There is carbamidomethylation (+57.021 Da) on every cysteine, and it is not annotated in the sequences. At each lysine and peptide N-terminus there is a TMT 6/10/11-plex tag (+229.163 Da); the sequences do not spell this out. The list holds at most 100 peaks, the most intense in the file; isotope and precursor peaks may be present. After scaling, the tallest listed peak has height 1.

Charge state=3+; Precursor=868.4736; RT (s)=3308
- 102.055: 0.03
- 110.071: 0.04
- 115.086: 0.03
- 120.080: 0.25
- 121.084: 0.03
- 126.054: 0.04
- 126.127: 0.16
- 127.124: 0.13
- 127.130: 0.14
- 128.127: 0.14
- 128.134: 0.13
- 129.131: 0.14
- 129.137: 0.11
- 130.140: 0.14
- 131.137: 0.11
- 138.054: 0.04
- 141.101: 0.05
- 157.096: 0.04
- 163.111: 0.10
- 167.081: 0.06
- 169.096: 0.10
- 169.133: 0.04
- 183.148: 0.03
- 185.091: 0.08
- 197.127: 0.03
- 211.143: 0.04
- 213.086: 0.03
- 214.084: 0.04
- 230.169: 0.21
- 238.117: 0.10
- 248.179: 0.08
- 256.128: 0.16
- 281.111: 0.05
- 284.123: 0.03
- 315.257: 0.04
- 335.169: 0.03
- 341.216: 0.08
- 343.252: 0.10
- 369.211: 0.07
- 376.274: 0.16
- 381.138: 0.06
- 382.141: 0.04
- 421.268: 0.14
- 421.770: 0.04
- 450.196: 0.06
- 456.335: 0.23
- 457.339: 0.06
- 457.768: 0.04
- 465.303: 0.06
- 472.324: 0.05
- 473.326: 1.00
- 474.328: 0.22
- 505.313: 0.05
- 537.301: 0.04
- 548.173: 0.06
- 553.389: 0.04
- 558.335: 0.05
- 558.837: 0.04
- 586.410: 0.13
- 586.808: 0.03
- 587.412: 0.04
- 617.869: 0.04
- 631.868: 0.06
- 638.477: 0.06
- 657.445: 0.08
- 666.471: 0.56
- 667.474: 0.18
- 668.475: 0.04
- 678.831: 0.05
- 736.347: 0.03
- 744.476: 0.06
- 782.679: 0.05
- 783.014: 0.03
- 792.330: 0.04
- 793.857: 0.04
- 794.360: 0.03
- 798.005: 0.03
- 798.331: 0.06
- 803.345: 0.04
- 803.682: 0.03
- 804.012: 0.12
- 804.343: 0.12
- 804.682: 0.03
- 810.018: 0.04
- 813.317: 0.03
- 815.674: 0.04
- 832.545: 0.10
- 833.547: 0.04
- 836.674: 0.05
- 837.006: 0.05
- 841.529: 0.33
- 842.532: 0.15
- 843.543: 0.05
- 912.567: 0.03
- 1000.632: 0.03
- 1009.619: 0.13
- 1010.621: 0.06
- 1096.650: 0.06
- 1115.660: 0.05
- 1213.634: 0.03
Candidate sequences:
- ILPLPS(+79.97)PADFM(+15.99)SPAPSALPK, near certain, 99%
Mods: phosphorylation on S6 and oxidation on M11
Molecular formula: C112[13C]8H194N23[15N]2O34PS
Mass error: +3.9 ppm
Share of listed intensity explained: 77%
Backbone bonds with an ion: 14 of 19
Species: Danio rerio
Precursor neutral mass: 2602.399 Da
Residues the ladder does not order: P5-D9, F10-M11
Ion assignments: 120.080 [immonium F], 121.084 [immonium F+i], 126.127 [reporter], 127.124 [reporter], 127.130 [reporter], 128.127 [reporter], 128.134 [reporter], 129.131 [reporter], 129.137 [reporter], 130.140 [reporter], 131.137 [reporter], 141.101 [internal PA-28], 157.096 [internal SP-28], 167.081 [internal SP-18], 169.096 [internal PA], 183.148 [internal LP-28], 185.091 [internal SP], 211.143 [internal LP], 230.169 [intact tag], 238.117 [internal SPA-18], 256.128 [internal SPA], 284.123 [internal PAD], 315.257 [a1], 343.252 [b1], 369.211 [internal PSAL], 376.274 [y1], 382.141 [internal FM(+15.99)S], 421.268 [y6^2], 421.770 [y6^2+i], 456.335 [b2], 457.339 [b2+i], 473.326 [y2], 474.328 [y2+i], 505.313 [y8^2], 537.301 [internal PAPSAL], 548.173 [internal PS(+79.97)PAD], 553.389 [b3], 586.410 [y3], 587.412 [y3+i], 638.477 [a4], 657.445 [y4], 666.471 [b4], 667.474 [b4+i], 668.475 [b4+2i], 744.476 [y5], 832.545 [b6-98], 833.547 [b6-98+i], 841.529 [y6], 842.532 [y6+i], 843.543 [y6+2i], 912.567 [y7], 1000.632 [b8-98], 1009.619 [y8], 1010.621 [y8+i], 1096.650 [y9], 1115.660 [b9-98], 1213.634 [b9]

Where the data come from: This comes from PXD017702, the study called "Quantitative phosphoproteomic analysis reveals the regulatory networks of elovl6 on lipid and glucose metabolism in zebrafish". Biological source: Danio rerio. Sample conditions: material: liver; extract: IMAC phosphopeptide enrichment; tmt mix: wild type and elovl6 knockout livers. The protease used was trypsin. Instrument = Q Exactive Plus; fragmentation = HCD.